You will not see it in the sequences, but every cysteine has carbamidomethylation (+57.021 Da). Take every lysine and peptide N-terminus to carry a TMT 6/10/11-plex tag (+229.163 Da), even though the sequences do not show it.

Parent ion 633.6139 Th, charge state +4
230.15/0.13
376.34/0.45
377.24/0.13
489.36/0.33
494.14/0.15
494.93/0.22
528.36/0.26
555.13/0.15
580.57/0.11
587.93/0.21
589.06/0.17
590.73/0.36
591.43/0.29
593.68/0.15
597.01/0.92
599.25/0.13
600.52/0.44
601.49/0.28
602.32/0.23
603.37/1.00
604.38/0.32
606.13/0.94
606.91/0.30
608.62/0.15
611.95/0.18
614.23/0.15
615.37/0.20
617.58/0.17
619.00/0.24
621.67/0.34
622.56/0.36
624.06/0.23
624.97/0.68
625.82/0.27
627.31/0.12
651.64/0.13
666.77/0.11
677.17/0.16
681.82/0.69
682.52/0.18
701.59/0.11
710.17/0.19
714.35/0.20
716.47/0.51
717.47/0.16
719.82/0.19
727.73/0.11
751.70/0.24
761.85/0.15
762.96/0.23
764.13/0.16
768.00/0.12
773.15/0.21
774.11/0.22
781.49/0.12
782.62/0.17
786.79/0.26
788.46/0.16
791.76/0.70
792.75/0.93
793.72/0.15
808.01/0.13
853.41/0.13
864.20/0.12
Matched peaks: 603.37 [y3], 606.13 [b12³⁺], 791.76 [b10²⁺], 681.82 [b14³⁺], 716.47 [y4], 376.34 [y1], 489.36 [y2], 604.38 [y3 M+1], 762.96 [b9²⁺], 773.15 [y11²⁺], 717.47 [y4 M+1], 377.24 [y1 M+1], 853.41 [y5]
Best match: KAQSNPYYNGPHLNLK
Confidence: high, 99%
Mods: only the fixed ones
Molecular formula: C107[13C]12H186N27[15N]3O30
Calculated mass: 2530.4265 Da
Share of listed intensity explained: 33%
Cleavages seen: 8 of 15
Source protein: LIM domain only protein 7 (LMO7, Q8WWI1)
Residues: 179-194
Protein's organism: Homo sapiens

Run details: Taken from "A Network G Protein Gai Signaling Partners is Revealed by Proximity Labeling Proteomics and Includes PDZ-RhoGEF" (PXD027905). Species sampled: Homo sapiens. Digestion was done with trypsin. Data were collected with CID fragmentation on Orbitrap Fusion. Expect fragment mass errors of up to 0.5 m/z.